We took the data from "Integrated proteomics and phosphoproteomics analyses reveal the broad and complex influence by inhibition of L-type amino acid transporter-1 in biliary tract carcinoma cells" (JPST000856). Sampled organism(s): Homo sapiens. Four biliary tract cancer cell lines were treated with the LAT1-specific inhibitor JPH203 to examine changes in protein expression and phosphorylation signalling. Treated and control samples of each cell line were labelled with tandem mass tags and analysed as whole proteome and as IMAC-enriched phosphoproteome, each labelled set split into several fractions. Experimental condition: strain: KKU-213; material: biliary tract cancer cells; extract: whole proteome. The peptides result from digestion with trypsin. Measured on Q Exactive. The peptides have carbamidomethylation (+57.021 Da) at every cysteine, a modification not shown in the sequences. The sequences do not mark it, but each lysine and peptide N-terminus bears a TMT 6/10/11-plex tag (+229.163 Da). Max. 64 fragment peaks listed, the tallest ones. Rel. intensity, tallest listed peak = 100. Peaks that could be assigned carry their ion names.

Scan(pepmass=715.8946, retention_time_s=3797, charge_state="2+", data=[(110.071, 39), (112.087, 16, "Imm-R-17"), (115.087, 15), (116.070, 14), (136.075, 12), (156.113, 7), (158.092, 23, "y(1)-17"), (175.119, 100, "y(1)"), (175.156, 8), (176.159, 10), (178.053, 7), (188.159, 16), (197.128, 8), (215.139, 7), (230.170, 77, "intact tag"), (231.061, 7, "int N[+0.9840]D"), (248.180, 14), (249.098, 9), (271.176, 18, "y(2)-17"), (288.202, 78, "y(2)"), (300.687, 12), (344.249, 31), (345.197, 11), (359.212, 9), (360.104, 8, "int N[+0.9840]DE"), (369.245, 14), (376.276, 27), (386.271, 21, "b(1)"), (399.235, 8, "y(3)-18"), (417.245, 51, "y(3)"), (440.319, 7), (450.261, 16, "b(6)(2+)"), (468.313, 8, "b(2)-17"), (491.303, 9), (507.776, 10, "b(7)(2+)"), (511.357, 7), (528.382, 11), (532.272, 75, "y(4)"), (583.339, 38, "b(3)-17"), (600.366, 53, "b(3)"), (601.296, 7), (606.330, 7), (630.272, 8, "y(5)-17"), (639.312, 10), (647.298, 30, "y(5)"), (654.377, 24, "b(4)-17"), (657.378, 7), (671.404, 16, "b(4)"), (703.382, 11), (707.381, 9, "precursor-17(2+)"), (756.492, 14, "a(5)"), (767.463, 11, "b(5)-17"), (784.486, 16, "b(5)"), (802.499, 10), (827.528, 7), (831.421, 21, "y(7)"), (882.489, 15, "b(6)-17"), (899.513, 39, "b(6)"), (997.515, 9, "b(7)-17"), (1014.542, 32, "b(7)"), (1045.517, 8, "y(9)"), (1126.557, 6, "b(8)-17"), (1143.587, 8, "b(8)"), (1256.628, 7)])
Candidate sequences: {"RVDALN[+0.9840]DEIR": "high, 99%"}
Mods: deamidation on N6 | Chemical formula: C57[13C]4H104N17[15N]O21 | Theoretical neutral mass: 1429.7728 Da | Mass error: +1.3 ppm | Explained intensity: 70% | Bonds covered: 8 of 9 | From protein: Structural maintenance of chromosomes protein 3 (SMC3, Q9UQE7) | Location: 796-805 | Protein's organism: Homo sapiens | Precursor neutral mass: 1429.775 Da | Order not shown by the fragments: V2-D3